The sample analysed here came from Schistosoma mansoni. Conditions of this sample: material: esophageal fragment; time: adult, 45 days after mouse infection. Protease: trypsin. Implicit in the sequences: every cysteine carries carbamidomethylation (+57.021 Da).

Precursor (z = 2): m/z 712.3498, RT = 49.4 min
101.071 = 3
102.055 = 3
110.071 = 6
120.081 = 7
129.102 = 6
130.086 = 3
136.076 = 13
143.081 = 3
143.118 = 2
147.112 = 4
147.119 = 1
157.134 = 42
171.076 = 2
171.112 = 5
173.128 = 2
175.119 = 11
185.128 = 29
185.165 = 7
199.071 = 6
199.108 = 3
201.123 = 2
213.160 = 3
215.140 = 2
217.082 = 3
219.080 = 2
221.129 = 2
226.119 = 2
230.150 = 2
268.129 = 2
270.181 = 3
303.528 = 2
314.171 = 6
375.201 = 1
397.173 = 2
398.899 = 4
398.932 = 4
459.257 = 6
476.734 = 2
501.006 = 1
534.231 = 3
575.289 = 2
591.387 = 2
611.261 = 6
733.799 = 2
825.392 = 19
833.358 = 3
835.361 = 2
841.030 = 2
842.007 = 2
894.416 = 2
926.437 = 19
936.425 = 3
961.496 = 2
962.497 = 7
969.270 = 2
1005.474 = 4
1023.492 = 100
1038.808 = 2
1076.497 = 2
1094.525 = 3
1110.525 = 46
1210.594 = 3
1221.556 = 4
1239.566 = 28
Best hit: ALESPTLTCFER (secure, 99%)
PTMs: only the fixed ones; Chemical formula: C61H98N16O21S; Calculated mass: 1422.6813 Da; Explained intensity: 72%; Backbone bonds with an ion: 7 of 11; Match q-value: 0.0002; Observed mass: 1422.685 Da
Ion assignments:
| m/z | ion |
|---|---|
| 102.055 | E immonium |
| 120.081 | F immonium |
| 157.134 | a2 |
| 171.112 | internal PT-28 |
| 175.119 | y1 |
| 185.128 | b2 |
| 199.071 | internal ES-18 |
| 199.108 | internal PT |
| 215.140 | internal TL |
| 217.082 | internal ES |
| 314.171 | b3 |
| 611.261 | y4 |
| 825.392 | y6 |
| 926.437 | y7 |
| 1005.474 | y8-18 |
| 1023.492 | y8 |
| 1110.525 | y9 |
| 1221.556 | y10-18 |
| 1239.566 | y10 |